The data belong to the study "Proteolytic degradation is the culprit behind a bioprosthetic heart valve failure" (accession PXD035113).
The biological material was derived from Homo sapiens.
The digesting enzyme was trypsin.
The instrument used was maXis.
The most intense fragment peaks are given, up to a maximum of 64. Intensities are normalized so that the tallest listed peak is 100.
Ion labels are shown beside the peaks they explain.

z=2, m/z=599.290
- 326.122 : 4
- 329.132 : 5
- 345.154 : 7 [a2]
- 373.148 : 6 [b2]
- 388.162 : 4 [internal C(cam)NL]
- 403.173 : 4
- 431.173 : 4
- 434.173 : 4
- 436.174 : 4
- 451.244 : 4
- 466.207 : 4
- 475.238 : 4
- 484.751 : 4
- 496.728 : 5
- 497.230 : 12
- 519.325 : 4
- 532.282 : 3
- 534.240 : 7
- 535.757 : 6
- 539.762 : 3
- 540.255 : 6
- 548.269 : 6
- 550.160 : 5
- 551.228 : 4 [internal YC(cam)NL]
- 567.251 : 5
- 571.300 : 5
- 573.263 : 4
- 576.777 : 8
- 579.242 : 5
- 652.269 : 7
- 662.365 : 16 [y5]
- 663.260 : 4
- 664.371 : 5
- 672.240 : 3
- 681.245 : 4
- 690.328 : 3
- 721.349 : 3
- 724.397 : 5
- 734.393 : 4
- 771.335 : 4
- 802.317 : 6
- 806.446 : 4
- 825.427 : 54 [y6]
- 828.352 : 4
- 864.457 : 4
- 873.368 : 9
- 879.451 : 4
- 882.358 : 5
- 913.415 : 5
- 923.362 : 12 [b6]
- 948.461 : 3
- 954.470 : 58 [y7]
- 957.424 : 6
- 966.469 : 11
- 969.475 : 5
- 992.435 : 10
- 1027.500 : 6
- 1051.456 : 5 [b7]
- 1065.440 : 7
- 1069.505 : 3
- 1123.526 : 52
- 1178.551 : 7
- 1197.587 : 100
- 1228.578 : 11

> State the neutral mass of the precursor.
1196.565 Da; that is (m/z − 1.00728) times 2.

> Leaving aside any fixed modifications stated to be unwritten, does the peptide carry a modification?
Reportable modification: yes; carbamidomethylation on the N-terminus and carbamidomethylation on C4.

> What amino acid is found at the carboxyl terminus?
K (lysine).

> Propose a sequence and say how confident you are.
(cam)-WEYC(cam)NLKK
Confidence: very likely

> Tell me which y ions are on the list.
y5, y6 and y7.

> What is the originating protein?
Plasminogen (PLG, P00747), residues 446 to 453.